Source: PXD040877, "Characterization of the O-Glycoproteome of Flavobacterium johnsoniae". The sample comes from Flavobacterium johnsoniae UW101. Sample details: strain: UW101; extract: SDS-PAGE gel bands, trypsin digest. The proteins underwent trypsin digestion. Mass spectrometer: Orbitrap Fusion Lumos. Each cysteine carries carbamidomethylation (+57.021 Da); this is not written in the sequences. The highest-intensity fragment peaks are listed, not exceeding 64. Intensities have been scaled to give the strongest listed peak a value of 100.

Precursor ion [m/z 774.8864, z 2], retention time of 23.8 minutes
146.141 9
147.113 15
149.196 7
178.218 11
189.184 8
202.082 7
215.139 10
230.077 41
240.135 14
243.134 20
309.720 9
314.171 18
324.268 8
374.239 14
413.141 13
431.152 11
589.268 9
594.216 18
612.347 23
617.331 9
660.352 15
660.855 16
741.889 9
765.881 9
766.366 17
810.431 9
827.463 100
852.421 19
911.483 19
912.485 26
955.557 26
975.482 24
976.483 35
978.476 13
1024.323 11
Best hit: NDSNYKPLQDNLK [0.99]
Modifications: none
Precursor mass error: +0.2 ppm
Explained intensity: 52%
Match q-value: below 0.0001
Protein match: Agmatine deiminase (Fjoh_3413, A5FED9)
Species: Flavobacterium johnsoniae
Stretches of unproven order: N1-D2, S3-N4, P7-L8, Q9-D10, N11-L12
Matched peaks: 147.113: y1; 202.082: a2; 230.077: b2; 374.239: y3; 413.141: b4-H2O; 431.152: b4; 594.216: b5; 617.331: y5; 660.352: y11 2+; 660.855: y11 2+ M+1; 765.881: prec-H2O 2+; 766.366: prec-NH3 2+; 810.431: y7-NH3; 827.463: y7; 955.557: y8